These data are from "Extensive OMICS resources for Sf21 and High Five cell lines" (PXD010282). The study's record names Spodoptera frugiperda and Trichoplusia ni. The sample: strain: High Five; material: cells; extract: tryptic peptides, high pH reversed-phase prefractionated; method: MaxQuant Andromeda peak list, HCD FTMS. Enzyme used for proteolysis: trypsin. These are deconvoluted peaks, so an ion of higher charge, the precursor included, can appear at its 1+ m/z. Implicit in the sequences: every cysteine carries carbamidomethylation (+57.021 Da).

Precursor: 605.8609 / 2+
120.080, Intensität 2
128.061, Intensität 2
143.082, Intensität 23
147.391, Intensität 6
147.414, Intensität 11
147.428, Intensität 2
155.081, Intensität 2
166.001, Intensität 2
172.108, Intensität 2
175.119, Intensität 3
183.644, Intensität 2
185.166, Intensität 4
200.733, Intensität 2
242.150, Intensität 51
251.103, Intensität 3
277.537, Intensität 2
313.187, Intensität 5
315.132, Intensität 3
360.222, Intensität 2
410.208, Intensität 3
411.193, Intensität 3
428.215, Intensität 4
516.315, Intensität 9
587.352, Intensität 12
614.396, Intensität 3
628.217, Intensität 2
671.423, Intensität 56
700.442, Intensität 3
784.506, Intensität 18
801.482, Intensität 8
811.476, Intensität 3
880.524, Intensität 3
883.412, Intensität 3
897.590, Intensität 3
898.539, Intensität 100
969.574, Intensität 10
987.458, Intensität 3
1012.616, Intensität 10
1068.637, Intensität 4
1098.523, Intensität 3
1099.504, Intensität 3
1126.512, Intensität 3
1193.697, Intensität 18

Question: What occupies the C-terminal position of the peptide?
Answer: Residue: lysine (K).

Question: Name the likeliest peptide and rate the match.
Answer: (carb)-VVAPTLAGVNVK, 0.90

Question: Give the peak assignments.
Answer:
  143.082 b1
  242.150 b2
  313.187 b3
  360.222 y3
  516.315 y5
  587.352 y6
  700.442 y7
  801.482 y8
  880.524 y9-H2O
  898.539 y9
  969.574 y10
  1068.637 y11

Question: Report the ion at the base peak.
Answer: The annotation at m/z 898.539 is y9, which stands for the last 9 residues (PTLAGVNVK), charge 1+.

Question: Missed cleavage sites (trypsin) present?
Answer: There are none.

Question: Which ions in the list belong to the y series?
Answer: y3, y5, y6, y7, y8, y9, y10 and y11.

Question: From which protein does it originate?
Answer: Aminoacyl tRNA synthase complex-interacting multifunctional protein 1 (LOC113497977, A0A7E5VZ77, Trichoplusia ni), residues 283 to 294.